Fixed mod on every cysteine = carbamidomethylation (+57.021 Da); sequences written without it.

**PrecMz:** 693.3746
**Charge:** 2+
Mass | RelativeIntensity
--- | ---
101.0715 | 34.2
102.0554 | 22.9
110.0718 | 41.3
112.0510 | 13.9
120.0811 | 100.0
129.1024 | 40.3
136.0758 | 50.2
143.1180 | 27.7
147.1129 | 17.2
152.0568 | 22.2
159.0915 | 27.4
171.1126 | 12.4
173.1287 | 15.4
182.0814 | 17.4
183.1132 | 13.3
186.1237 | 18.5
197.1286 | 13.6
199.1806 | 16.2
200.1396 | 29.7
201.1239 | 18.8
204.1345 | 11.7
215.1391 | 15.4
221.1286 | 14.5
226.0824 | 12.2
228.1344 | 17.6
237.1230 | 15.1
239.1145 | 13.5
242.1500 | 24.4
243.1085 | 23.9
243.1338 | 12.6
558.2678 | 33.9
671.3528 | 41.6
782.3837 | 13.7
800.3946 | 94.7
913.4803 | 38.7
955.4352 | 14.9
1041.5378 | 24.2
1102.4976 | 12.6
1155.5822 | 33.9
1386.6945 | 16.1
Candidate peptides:
1) HTGYVIELQNIV [very high]
Calculated mass: 1384.7351 Da | Precursor mass error: -0.3 ppm | Bonds covered: 7 of 11 | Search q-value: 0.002 | Source protein: Glutamine--tRNA ligase (Qars1, Q8BML9) | Measured neutral mass: 1384.735 Da | Cleavage: one end was not made by the enzyme
Peak annotations: [(101.07, "imm(Q)"), (102.06, "imm(E)"), (110.07, "imm(H)"), (136.08, "imm(Y)"), (239.11, "b2"), (558.27, "b5"), (671.35, "b6"), (782.38, "b7-H2O"), (800.39, "b7"), (913.48, "b8"), (1041.54, "b9"), (1155.58, "b10")]

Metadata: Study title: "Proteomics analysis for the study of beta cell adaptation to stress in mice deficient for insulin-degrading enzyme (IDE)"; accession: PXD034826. In terms of species, the sample is from Mus musculus. Recorded for this sample: strain: NOD; material: pancreatic islets. Protease for the digest: trypsin. Which instrument? timsTOF. Peaks come from MaxQuant's processed lists, in which most multiply charged fragments are given as 1+.